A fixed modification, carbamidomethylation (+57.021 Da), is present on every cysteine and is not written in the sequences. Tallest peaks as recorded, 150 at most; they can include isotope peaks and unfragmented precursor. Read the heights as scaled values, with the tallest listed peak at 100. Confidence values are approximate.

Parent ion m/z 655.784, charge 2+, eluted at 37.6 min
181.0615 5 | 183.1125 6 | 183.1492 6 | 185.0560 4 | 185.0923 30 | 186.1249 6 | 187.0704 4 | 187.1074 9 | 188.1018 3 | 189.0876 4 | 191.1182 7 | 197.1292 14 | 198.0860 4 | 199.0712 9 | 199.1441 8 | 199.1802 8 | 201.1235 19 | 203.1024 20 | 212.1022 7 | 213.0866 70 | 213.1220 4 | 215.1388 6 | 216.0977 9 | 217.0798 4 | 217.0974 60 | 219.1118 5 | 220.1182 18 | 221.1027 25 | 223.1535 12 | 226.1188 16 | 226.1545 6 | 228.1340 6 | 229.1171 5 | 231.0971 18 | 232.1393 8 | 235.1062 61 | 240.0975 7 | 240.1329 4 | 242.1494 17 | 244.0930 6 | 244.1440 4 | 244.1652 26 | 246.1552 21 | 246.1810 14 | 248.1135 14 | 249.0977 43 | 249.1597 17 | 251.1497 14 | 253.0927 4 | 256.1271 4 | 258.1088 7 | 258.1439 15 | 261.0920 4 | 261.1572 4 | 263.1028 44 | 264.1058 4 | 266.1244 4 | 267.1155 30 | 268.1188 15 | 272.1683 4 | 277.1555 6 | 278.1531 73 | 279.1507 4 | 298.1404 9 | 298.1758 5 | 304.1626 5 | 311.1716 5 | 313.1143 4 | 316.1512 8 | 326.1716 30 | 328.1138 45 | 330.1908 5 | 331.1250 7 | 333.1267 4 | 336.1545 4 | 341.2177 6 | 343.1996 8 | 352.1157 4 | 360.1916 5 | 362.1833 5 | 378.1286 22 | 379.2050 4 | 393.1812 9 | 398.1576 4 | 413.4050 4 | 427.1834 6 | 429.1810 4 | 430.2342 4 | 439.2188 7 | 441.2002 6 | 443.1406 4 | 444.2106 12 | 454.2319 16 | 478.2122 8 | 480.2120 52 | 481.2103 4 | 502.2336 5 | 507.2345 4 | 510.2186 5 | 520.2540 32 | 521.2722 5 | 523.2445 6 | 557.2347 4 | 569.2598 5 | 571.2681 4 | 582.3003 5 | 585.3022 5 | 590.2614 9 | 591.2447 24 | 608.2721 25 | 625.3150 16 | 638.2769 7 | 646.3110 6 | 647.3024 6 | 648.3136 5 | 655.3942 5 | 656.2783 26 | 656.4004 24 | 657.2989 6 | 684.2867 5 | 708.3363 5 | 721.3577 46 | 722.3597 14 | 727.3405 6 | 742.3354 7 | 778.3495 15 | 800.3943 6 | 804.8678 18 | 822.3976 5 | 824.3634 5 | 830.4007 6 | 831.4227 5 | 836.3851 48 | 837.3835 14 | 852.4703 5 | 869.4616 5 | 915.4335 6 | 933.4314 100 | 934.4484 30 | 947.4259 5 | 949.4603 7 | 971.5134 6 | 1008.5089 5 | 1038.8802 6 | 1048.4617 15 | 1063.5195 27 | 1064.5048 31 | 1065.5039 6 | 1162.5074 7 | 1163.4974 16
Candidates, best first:
  FDDPDLQSDMK - confident, 99%
Mods: none | Calculated mass: 1309.5496 Da | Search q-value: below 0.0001 | Measured neutral mass: 1309.553 Da
Ion assignments: a2 235.11 | b2 263.10 | b2 13C 264.11 | y2 278.15 | internal-QSD-H2O 313.11 | internal-PDL 326.17 | internal-DDP 328.11 | internal-QSD 331.13 | b3 378.13 | y3 393.18 | internal-DPDL 441.20 | internal-DDPD 443.14 | internal-DLQS 444.21 | internal-PDLQ 454.23 | y4 480.21 | y5-H2O 590.26 | y5-NH3 591.24 | y5 608.27 | y6 721.36 | y6 13C 722.36 | y7 836.39 | y7 13C 837.38 | y8-H2O 915.43 | y8 933.43 | y9 1048.46 | y10 1163.50

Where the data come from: Sample from Leishmania mexicana MHOM/GT/2001/U1103. Sample conditions: strain: MHOM/GT/2001/U1103 Cas9 T7; material: flagellar skeletons (axonemes) of promastigotes; genotype: parental (Cas9 T7); extract: detergent- and salt-insoluble flagellar skeleton fraction. Digestion was done with trypsin. Fragmentation: HCD; instrument: Q Exactive.